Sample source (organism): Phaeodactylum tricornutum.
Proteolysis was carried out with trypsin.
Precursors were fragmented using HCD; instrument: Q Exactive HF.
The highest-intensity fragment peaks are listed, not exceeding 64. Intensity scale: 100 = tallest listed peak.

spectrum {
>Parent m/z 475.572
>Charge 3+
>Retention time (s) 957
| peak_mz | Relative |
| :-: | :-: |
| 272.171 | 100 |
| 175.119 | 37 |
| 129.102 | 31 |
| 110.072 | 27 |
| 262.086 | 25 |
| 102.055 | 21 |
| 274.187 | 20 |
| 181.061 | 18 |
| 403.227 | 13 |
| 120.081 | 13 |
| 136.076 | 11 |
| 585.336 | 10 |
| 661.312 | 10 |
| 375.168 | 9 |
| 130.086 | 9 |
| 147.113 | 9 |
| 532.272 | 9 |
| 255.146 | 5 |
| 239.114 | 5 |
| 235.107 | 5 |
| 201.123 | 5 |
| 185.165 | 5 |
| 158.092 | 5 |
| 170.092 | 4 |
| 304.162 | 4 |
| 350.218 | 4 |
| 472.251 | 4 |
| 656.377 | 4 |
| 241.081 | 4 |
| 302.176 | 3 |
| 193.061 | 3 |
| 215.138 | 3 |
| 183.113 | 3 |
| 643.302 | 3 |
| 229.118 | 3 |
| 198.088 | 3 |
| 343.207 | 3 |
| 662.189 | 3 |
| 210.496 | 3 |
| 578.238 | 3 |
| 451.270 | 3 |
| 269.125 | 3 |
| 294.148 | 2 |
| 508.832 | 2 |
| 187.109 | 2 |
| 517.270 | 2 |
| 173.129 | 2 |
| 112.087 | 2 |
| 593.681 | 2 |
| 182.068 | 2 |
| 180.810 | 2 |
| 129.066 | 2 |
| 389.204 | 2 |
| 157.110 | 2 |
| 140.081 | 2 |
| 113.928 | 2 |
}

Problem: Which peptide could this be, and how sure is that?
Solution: LVHTPSEEEVER, 99%

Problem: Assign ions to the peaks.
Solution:
  102.055 Imm-E
  110.072 Imm-H
  112.087 Imm-R-NH3
  157.110 y1-H2O
  158.092 y1-NH3
  175.119 y1
  185.165 a2
  304.162 y2
  350.218 b3
  403.227 y3
  451.270 b4
  532.272 y4
  643.302 y5-H2O
  661.312 y5

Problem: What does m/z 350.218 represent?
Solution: It is b3 at m/z 350.218: the first 3 residues (LVH), charge 1+.

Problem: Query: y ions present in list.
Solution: y1, y2, y3, y4 and y5.

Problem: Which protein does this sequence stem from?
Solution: mitochondrial processing peptidase (PHATRDRAFT_20787, B7G150), residues 372 to 383.